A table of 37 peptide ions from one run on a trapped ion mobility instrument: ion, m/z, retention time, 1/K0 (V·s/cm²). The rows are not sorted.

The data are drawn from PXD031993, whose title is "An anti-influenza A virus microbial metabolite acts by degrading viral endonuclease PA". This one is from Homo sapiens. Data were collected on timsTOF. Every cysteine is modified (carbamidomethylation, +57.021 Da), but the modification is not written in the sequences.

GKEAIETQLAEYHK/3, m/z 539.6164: 22.1 min, 1/K0 0.830
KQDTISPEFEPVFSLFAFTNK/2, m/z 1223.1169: 86.6 min, 1/K0 1.320
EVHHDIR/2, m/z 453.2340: 4.9 min, 1/K0 0.806
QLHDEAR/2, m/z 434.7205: 4.2 min, 1/K0 0.812
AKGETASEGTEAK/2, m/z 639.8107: 3.3 min, 1/K0 0.917
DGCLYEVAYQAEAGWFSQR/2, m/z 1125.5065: 81.6 min, 1/K0 1.242
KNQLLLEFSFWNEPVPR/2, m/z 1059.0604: 79.7 min, 1/K0 1.212
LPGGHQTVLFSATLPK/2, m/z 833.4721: 50.0 min, 1/K0 1.100
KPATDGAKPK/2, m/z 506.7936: 3.1 min, 1/K0 0.860
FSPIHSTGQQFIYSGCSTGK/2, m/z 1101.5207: 39.2 min, 1/K0 1.217
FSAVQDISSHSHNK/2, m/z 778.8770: 14.0 min, 1/K0 1.062
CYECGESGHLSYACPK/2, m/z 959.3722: 19.1 min, 1/K0 1.156
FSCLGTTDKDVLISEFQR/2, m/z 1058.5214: 57.2 min, 1/K0 1.220
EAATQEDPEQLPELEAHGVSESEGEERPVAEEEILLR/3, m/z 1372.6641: 60.2 min, 1/K0 1.176
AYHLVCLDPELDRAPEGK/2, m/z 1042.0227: 43.7 min, 1/K0 1.222
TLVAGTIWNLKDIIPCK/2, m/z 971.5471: 78.1 min, 1/K0 1.279
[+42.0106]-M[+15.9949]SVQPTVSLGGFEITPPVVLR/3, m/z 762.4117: 82.0 min, 1/K0 0.943
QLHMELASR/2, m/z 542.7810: 20.8 min, 1/K0 0.903
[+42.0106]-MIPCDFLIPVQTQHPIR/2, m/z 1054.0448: 74.3 min, 1/K0 1.208
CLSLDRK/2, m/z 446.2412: 10.2 min, 1/K0 0.804
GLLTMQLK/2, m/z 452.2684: 38.3 min, 1/K0 0.807
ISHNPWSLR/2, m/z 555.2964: 27.9 min, 1/K0 0.900
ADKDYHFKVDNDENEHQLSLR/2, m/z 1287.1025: 25.4 min, 1/K0 1.292
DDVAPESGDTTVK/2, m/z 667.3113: 12.9 min, 1/K0 0.956
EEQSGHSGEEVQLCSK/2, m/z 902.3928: 10.7 min, 1/K0 1.102
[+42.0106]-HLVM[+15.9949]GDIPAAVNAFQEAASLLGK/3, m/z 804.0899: 80.6 min, 1/K0 0.975
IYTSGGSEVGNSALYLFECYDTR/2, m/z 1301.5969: 77.5 min, 1/K0 1.331
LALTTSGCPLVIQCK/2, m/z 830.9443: 52.7 min, 1/K0 1.067
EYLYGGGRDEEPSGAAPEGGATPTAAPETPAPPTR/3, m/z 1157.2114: 38.0 min, 1/K0 1.092
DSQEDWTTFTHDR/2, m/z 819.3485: 37.2 min, 1/K0 1.069
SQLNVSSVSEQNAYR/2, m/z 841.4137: 29.0 min, 1/K0 1.064
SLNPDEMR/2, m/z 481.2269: 17.2 min, 1/K0 0.826
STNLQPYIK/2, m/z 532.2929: 28.6 min, 1/K0 0.872
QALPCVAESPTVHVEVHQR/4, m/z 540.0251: 33.8 min, 1/K0 0.841
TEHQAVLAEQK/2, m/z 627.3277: 7.9 min, 1/K0 0.945
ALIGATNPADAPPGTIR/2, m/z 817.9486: 41.6 min, 1/K0 1.085
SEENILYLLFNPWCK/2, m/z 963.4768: 81.2 min, 1/K0 1.134